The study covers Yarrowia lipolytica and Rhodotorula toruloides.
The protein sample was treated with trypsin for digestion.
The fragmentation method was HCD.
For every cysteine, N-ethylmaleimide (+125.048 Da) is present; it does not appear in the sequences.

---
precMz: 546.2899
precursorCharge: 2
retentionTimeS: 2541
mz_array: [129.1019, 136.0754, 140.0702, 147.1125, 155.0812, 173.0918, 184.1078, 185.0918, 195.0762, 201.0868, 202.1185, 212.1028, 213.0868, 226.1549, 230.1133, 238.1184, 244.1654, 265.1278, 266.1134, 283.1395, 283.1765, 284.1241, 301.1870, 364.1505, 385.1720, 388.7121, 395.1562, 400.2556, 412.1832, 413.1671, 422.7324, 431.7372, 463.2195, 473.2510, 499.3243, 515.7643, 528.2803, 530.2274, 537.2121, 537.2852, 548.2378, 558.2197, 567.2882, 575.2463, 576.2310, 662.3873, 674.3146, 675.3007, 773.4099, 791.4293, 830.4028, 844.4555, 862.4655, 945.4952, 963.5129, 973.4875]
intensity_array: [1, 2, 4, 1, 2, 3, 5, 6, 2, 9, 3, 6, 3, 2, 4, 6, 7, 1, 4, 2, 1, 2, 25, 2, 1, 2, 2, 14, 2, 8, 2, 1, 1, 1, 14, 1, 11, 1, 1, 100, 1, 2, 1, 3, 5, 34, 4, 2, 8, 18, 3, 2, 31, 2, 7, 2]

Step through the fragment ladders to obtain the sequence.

Taking the precursor at m/z 546.2899 with its charge of 2+, we get a neutral mass of 1090.565 Da.

Take water plus a proton (19.018) as the start and read the y series from the C-terminus:
y1 147.1125: +128.0947 = K
y2 244.1654: +97.0529 = P
y3 301.1870: +57.0216 = G
y4 400.2556: +99.0686 = V
y5 499.3243: +99.0687 = V
y6 662.3873: +163.0630 = Y
y7 791.4293: +129.0420 = E
y8 862.4655: +71.0362 = A
y9 963.5129: +101.0474 = T
Interval from the last y ion to the full peptide (MH+): 128.06 = Q

Match = QTAEYVVGPK, mass (calc.) = 1090.566 Da.

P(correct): 0.99
Matched peaks: y1 147.11, y2 244.17, y3 301.19, y4 400.26, y5 499.32, y6 662.39, y7 791.43, y8 862.47, y8 2+ 431.74, y9 963.51, b2 230.11, y1-H2O 129.10, y2-H2O 226.15, y3-H2O 283.18, y8-H2O 844.46, y8-H2O 2+ 422.73, y9-H2O 945.50, y9-H2O 2+ 473.25, b2-H2O 212.10, b2-NH3 213.09, b3-H2O 283.14, b3-NH3 284.12, b4-H2O 412.18, b4-NH3 413.17, b5-H2O 575.25, b5-NH3 576.23, b6-H2O 674.31, b6-NH3 675.30, b8-H2O 830.40, a2 202.12, p-H2O 2+ 537.29, GP internal 155.08, TA internal 173.09, AE internal 201.09, AEY internal 364.15, AEYV internal 463.22, imm(Y) 136.08